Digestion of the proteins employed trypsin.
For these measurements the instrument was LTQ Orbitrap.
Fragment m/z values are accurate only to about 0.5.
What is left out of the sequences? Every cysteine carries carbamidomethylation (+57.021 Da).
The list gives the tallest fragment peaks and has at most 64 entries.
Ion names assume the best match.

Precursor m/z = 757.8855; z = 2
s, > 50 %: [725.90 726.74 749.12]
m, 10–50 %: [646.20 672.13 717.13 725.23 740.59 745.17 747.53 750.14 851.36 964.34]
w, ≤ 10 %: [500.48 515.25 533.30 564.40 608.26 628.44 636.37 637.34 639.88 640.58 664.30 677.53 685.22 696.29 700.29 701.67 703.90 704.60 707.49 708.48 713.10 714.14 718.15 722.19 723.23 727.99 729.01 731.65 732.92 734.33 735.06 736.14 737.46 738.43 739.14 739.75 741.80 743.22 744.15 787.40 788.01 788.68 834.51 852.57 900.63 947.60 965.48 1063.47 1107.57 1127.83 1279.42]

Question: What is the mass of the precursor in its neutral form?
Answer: The calculation (m/z − 1.00728) × 2 returns 1513.756 Da.

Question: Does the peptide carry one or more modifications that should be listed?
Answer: Yes, it has oxidation on M12.

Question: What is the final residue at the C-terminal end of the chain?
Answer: The residue is lysine (K).

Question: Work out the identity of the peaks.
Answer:
b6-H2O	533.30
b7-H2O	646.20
b7	664.30
y12²⁺	672.13
y5	677.53
y6-NH3	747.53
p-H2O²⁺	749.12
y7-NH3	834.51
y7	851.36
y8-NH3	947.60
y8	964.34
y8 13C	965.48
b11	1107.57

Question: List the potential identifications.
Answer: ATAGSYISSLRM(+15.99)NK [confident]

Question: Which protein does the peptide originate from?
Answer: Proteasome subunit beta type-8 (Psmb8, P28063), residues 92 to 105.

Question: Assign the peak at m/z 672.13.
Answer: The peak at m/z 672.13 belongs to y12²⁺, i.e. the last 12 residues (AGSYISSLRMNK), charge 2+.

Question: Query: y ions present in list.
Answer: y5, y7, y8 and y12.

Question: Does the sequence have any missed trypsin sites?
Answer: 1, C-terminal to R11.